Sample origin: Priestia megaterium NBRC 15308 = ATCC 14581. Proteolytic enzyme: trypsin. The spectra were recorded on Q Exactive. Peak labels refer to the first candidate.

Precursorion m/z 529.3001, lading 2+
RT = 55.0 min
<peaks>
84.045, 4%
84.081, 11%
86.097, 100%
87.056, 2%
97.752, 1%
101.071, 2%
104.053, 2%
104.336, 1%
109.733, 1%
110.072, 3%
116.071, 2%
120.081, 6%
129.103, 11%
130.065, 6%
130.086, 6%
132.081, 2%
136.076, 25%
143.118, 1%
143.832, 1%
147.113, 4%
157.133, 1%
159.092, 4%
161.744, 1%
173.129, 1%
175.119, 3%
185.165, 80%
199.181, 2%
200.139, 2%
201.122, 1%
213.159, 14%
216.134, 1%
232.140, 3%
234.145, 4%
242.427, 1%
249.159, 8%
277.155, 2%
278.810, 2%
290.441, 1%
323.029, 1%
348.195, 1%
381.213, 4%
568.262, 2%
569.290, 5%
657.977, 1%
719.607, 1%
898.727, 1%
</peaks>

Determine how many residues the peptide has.
Length: 9 residues.

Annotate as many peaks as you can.
y1 +K (147.113), y2 +S (234.145), y3 +F (381.213), y5 +ST (569.290), b2 +VI (213.159), y1-H2O (129.103), y1-NH3 (130.086), y2-H2O (216.134), a2 (185.165), internal IS-CO (173.129), internal IS (201.122), internal IY-CO (249.159), internal IY (277.155), Imm-K-NH3 (84.081), Imm-L/I (86.097), Imm-F (120.081), Imm-Y (136.076)

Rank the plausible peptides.
1) VIYISTFSK 98%

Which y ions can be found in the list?
y1, y2, y3 and y5.

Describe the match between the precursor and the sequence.
Error in ppm: +0.1 (calculated m/z 529.3001).

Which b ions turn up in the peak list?
b2.

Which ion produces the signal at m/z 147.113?
Ion: y1. m/z: 147.113. Corresponds to the last residue (K), charge 1+.